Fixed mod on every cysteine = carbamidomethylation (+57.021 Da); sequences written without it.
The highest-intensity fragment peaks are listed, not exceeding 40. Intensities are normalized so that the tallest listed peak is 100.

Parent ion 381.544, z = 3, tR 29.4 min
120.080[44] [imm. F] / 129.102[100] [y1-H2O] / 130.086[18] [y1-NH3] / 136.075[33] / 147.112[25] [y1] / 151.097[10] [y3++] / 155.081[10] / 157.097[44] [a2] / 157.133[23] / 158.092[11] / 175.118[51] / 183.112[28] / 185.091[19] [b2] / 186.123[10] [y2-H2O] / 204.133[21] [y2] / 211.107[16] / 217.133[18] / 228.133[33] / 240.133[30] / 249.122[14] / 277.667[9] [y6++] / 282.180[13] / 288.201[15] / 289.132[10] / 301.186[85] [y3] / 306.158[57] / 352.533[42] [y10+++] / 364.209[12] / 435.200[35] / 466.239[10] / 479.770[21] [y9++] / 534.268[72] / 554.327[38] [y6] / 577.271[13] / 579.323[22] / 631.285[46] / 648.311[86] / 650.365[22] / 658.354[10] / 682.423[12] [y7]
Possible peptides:
1. SPFEKPGVPGK | near certain, 99%
PTMs: none
Calculated monoisotopic mass: 1141.6132 Da
Bond coverage: 7 of 10
Protein: Titin (Ttn, A2ASS6)
Residues: 32609-32619
Taxon: Mus musculus
Measured neutral mass: 1141.610 Da
Order taken from the database: F3-E4, P6-V8

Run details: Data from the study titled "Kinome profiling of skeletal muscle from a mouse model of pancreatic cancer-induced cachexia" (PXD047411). Sample from Mus musculus. Sample conditions: strain: C57BL/6J; material: quadriceps muscle; extract: multiplexed kinase inhibitor bead enrichment. Protease for the digest: trypsin. Tandem mass spectra were obtained on Q Exactive HF by means of HCD fragmentation.